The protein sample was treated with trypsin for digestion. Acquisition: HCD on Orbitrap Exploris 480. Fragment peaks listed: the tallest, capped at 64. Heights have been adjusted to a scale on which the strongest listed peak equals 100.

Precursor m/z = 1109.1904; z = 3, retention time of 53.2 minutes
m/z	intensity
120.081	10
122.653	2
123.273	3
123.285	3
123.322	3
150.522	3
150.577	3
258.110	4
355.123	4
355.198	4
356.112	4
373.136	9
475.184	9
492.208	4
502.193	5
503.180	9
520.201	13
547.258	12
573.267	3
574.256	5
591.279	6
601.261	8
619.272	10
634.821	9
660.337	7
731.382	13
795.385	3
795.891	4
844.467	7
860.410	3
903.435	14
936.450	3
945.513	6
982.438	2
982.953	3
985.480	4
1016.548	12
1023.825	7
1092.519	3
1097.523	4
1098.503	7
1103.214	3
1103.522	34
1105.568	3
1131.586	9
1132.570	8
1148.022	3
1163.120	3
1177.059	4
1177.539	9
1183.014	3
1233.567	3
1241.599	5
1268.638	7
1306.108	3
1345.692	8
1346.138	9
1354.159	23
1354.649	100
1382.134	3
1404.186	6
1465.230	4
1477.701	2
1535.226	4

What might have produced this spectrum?
1. QEDFVPEKFLENMESSFHDATIAISNNGR - secure

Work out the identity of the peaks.
* 547.258 = y5
* 660.337 = y6
* 731.382 = y7
* 844.467 = y8
* 945.513 = y9
* 1016.548 = y10
* 1131.586 = y11
* 1268.638 = y12
* 634.821 = y12++
* 795.385 = y15++
* 982.438 = y18++
* 1103.522 = y20++
* 1177.059 = y21++
* 1354.159 = y24++
* 258.110 = b2
* 373.136 = b3
* 520.201 = b4
* 619.272 = b5
* 355.123 = b3-H2O
* 356.112 = b3-NH3
* 502.193 = b4-H2O
* 503.180 = b4-NH3
* 601.261 = b5-H2O
* 492.208 = a4
* 591.279 = a5
* 355.198 = internal PEK
* 120.081 = immonium F
* 795.891 = y15++ M+1